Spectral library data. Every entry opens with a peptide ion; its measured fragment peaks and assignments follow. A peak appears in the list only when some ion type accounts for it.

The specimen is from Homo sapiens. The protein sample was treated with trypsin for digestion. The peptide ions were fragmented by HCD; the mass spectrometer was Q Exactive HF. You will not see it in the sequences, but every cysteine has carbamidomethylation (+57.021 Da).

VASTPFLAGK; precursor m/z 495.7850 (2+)
120.081 : 999 [Imm-F], 129.102 : 304 [y1-H2O], 130.086 : 166 [y1-NH3],
143.118 : 796 [a2], 147.113 : 190 [y1], 171.113 : 512 [b2],
187.108 : 101 [y2-NH3], 204.135 : 104 [y2], 217.134 : 118 [int(PF-CO)],
240.135 : 125 [b3-H2O], 245.129 : 187 [int(PF)], 258.145 : 89 [b3],
275.172 : 330 [y3], 316.693 : 99 [y6^2+], 358.212 : 226 [y7-H2O^2+],
388.256 : 213 [y4], 429.250 : 117 [int(PFLA)], 535.325 : 70 [y5],
632.377 : 557 [y6], 733.423 : 78 [y7], 820.460 : 255 [y8],
891.494 : 109 [y9]
Certainty: secure, 99%

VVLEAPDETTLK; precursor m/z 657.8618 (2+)
102.055 : 114 [Imm-E], 129.103 : 186 [y1-H2O], 130.087 : 104 [y1-NH3],
147.113 : 210 [y1], 171.149 : 999 [a2], 199.144 : 821 [b2],
312.229 : 137 [b3], 314.171 : 136 [int(LEA)], 342.130 : 185 [int(PDE)],
361.245 : 67 [y3], 402.211 : 121 [y7^2+], 462.292 : 153 [y4],
591.336 : 111 [y5], 803.416 : 617 [y7], 874.450 : 469 [y8],
985.482 : 63 [y9-H2O], 1003.494 : 189 [y9], 1116.576 : 292 [y10]
Certainty: secure, 99%

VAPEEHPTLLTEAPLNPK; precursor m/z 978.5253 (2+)
110.072 : 208 [Imm-H], 129.102 : 203 [y1-H2O], 130.086 : 50 [y1-NH3],
143.118 : 89 [a2], 147.113 : 174 [y1], 171.113 : 73 [b2],
183.149 : 103 [int(PL-CO)], 199.108 : 79 [int(PT)], 211.144 : 87 [int(PL)],
226.155 : 239 [y2-H2O], 227.103 : 229 [int(PE)], 235.119 : 110 [int(HP)],
244.166 : 999 [y2], 249.098 : 67 [int(EH-H2O)], 267.109 : 171 [int(EH)],
325.187 : 334 [int(PLN)], 341.182 : 247 [y3-NH3], 356.145 : 386 [int(PEE)],
358.208 : 272 [y3], 396.224 : 76 [int(APLN)], 425.276 : 47 [int(PTLL)],
465.209 : 217 [int(EHPT)], 493.204 : 354 [int(PEEH)], 526.253 : 81 [b5],
551.320 : 172 [y5-NH3], 568.346 : 525 [y5], 635.315 : 301 [a6],
639.383 : 200 [y6], 663.310 : 382 [b6], 706.898 : 81 [y13-H2O^2+],
715.900 : 45 [y13^2+], 716.404 : 56 [y13^2+ isotope], 869.470 : 118 [y8],
893.473 : 324 [y16^2+], 974.497 : 71 [b9], 982.558 : 96 [y9],
1087.577 : 87 [b10], 1095.640 : 56 [y10], 1196.686 : 62 [y11],
1293.741 : 624 [y12], 1317.667 : 81 [b12], 1388.707 : 159 [b13],
1712.887 : 56 [b16]
Certainty: secure, 99%